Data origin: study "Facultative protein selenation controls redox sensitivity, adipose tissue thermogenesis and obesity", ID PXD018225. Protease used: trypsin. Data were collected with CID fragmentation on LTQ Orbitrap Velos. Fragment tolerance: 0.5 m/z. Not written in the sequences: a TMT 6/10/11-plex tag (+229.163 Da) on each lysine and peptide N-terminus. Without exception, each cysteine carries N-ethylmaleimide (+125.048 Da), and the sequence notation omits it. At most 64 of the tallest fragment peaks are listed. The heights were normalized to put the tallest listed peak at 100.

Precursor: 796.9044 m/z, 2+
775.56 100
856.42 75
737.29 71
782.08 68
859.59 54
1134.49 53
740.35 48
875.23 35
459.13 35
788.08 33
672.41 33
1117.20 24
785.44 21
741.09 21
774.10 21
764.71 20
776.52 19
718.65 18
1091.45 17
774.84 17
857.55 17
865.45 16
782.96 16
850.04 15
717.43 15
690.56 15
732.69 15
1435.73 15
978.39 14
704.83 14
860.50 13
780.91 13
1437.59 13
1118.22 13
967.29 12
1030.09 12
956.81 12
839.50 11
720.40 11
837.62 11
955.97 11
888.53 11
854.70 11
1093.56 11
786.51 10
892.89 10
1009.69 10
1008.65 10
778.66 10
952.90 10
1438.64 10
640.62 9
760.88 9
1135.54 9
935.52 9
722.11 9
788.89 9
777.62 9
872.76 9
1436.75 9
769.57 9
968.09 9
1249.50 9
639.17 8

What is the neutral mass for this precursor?
Mass (neutral) 1591.794 Da, computed as (m/z − 1.00728) × 2.

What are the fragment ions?
856.42 y6, 737.29 b4, 1134.49 y8, 459.13 b2, 788.08 p-H2O++, 1091.45 b7, 857.55 y6 M+1, 865.45 b5, 978.39 b6, 1135.54 y8 M+1, 1249.50 y9

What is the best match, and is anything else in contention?
NDYDQLLCVR [99%]